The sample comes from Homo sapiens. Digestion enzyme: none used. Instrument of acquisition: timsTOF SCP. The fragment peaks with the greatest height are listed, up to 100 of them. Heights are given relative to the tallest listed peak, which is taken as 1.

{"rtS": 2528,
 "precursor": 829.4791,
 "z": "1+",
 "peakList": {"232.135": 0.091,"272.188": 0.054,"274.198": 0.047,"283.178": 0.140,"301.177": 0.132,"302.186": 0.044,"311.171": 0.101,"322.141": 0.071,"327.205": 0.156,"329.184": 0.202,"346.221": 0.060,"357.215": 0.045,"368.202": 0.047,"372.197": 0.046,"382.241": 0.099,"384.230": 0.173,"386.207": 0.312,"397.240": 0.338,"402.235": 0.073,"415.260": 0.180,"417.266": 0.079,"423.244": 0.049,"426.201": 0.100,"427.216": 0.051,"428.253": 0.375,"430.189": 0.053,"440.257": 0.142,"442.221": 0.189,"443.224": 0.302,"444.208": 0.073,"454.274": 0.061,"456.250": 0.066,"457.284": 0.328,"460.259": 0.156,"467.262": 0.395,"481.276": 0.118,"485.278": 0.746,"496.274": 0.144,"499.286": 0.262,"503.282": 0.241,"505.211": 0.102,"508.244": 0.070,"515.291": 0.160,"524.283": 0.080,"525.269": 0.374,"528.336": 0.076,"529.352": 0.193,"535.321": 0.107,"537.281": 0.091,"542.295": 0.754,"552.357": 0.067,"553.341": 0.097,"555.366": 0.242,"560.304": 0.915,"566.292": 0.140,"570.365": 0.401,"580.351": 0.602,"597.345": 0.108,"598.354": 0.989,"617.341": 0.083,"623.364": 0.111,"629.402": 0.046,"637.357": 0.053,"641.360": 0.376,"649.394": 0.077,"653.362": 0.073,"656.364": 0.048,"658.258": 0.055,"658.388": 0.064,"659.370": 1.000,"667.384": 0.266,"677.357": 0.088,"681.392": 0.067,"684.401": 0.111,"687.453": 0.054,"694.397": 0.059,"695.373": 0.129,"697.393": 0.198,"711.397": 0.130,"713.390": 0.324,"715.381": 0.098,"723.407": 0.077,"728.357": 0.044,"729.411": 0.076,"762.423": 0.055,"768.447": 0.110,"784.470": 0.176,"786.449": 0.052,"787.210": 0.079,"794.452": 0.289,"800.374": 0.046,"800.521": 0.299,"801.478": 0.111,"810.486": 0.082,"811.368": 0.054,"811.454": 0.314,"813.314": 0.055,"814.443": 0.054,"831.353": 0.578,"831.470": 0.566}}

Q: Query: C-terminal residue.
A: That is valine (V).

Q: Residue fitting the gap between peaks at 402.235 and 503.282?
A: The gap amounts to 101.047; the matching residue is threonine (T) at residue mass 101.048.

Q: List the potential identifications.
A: AVVGTGLNV
Estimated probability: 0.95
Close rivals: none close

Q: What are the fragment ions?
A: 232.135 is y(2)+, 402.235 is y(4)+, 503.282 is y(5)+, 560.304 is y(6)+, 659.370 is y(7)+, 327.205 is b(4)+, 428.253 is b(5)+, 485.278 is b(6)+, 598.354 is b(7)+, 384.230 is y(4)-H2O+, 542.295 is y(6)-H2O+, 641.360 is y(7)-H2O+, 467.262 is b(6)-H2O+, 580.351 is b(7)-H2O+, 694.397 is b(8)-H2O+, 695.373 is b(8)-NH3+, 457.284 is a(6)+, 570.365 is a(7)+, 811.454 is prec-H2O+, 329.184 is internal GTGL, 357.215 is internal VVGT, 386.207 is internal TGLN

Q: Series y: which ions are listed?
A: y2, y4, y5, y6 and y7.

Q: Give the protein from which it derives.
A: Lipase member H (LIPH, Q8WWY8), residues 33 to 41.

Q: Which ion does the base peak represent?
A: m/z 659.370 = y(7)+; the last 7 residues (VGTGLNV), charge 1+.

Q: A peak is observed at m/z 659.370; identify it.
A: m/z 659.370 represents y(7)+, namely the last 7 residues (VGTGLNV), charge 1+.